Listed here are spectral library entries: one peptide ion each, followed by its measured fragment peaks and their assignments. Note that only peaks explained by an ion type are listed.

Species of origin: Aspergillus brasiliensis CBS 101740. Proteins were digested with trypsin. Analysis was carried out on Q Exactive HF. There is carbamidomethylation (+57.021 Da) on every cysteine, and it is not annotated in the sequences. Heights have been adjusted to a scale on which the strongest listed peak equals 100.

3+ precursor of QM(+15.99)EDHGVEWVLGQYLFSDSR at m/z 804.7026
171.112;32.5 int. LG
175.120;44.6 y1
245.129;17.5 y2-NH3
262.151;78.6 y2
462.684;19.7 b8-H2O^2
464.210;40.1 y4
556.217;23.3 b9-NH3^2
564.727;24.8 b9^2
611.285;63.8 y5
724.361;61.7 y6
878.434;27.6 y15^2
887.421;68.2 y7
925.352;25.5 b8-NH3
942.361;41.6 b8
1015.497;21.2 y8
1072.507;100.0 y9
1185.589;65.1 y10
Estimated probability: 99%